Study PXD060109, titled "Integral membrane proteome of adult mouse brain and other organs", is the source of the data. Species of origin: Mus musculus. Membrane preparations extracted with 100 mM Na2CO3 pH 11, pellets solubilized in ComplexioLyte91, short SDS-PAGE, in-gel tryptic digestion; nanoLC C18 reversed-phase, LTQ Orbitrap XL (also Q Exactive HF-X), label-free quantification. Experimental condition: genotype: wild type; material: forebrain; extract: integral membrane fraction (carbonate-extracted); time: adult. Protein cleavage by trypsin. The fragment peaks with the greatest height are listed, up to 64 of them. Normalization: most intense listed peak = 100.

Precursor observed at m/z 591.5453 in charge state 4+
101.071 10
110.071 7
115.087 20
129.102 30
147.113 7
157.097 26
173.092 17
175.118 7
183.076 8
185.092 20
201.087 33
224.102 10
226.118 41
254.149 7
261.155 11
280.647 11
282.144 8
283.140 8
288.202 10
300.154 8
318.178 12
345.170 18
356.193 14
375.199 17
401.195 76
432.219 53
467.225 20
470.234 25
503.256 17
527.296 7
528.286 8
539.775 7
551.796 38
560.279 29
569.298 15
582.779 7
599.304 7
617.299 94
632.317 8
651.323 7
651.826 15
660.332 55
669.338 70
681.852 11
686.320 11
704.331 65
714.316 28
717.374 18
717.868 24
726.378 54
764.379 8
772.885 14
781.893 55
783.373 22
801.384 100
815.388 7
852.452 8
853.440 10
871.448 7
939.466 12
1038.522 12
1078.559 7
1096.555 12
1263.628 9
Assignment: EAVGEKKEPQPSGPQPSGGAGGGGGK [confident]
Error: +0.3 ppm; Matched intensity: 73%; Source protein: Mitochondrial inner membrane m-AAA protease component AFG3L2 (Afg3l2, Q8JZQ2); Protein positions: 91-116; Taxon: Mus musculus; Order not shown by the fragments: E1-A2, G4-E5, K6-E8, P9-Q10, P11-G13
Peak annotations: 801.38 = y11; 617.30 = y9; 401.20 = y11++; 669.34 = b13++; 704.33 = y10; 660.33 = b13-H2O++; 781.89 = b15++; 432.22 = y6; 226.12 = int PQ; 201.09 = b2; 129.10 = y1-H2O; 560.28 = y8; 157.10 = int VG; 717.87 = b14++; 783.37 = y11-H2O; 467.23 = int PQPSG; 185.09 = int PS; 503.26 = y7; 375.20 = y5; 173.09 = a2; 772.89 = b15-H2O++; 939.47 = y21++; 318.18 = y4; 1096.56 = b10; 686.32 = y10-H2O; 261.16 = y3; 101.07 = immonium Q; 853.44 = b8-H2O; 1263.63 = b12-NH3; 300.15 = b3; 183.08 = b2-H2O; 282.14 = b3-H2O; 283.14 = int GPQ; 632.32 = b12-NH3++; 871.45 = b8; 147.11 = y1; 539.78 = b10-H2O++; 1078.56 = b10-H2O